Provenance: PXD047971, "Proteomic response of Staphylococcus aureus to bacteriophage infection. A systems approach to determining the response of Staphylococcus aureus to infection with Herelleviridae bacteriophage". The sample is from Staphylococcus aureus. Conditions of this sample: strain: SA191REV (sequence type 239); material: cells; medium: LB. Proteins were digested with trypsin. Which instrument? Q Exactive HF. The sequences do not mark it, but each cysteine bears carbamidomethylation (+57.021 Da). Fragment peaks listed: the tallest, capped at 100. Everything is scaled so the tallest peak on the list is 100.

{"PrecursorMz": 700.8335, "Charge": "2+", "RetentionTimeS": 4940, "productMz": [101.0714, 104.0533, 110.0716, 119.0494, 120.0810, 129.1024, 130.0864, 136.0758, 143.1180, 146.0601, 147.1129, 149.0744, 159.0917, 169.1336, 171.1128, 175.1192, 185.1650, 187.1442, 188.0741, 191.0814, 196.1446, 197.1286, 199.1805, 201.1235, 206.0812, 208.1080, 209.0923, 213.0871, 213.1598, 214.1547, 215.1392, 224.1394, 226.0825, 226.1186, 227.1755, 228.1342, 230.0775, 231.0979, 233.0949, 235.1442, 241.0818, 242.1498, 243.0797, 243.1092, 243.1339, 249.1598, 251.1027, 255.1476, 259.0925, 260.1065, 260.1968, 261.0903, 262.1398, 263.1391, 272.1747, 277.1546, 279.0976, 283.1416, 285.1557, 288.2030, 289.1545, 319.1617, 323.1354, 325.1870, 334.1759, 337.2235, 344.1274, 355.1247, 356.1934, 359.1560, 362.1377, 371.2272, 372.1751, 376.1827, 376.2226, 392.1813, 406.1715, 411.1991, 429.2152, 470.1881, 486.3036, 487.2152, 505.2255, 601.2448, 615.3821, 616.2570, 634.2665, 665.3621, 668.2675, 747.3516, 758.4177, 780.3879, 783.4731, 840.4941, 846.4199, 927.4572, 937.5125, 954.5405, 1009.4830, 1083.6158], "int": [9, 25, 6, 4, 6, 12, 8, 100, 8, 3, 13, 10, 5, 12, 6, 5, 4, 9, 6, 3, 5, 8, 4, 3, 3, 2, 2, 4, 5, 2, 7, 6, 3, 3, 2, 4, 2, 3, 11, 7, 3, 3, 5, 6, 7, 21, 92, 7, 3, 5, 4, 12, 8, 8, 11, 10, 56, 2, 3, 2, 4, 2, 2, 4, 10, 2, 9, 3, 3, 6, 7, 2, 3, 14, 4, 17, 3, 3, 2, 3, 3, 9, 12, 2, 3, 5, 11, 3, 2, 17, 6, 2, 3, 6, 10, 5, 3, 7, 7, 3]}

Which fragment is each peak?
136.0758 [immonium Y] | 251.1027 [a2] | 279.0976 [b2] | 249.1598 [internal YL-CO] | 392.1813 [b3] | 747.3516 [y6] | 376.1827 [y3] | 147.1129 [y1] | 261.0903 [b2-H2O] | 505.2255 [y4] | 129.1024 [y1-H2O] | 634.2665 [y5] | 277.1546 [internal YL] | 846.4199 [y7] | 487.2152 [y4-H2O] | 262.1398 [y2] | 263.1391 [internal YV] | 130.0864 [y1-NH3] | 215.1392 [internal LE-CO] | 243.1339 [internal LE] | 235.1442 [internal YV-CO] | 1009.4830 [y8] | 359.1560 [y3-NH3] | 616.2570 [y5-H2O] | 213.1598 [internal VL] | 185.1650 [internal VL-CO] | 376.2226 [internal LYV] | 259.0925 [internal EE] | 372.1751 [internal LEE] | 241.0818 [internal EE-H2O] | 231.0979 [internal EE-CO] | 230.0775 [internal ND]

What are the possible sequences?
DYLYVLEENDK
Match confidence: 0.99
Likely also present: METIFDYNQIK/2 at m/z 701.34, with 260.1968 [y2] | 362.1377 [b3] | 665.3621 [y5] | 780.3879 [y6] | 927.4572 [y7]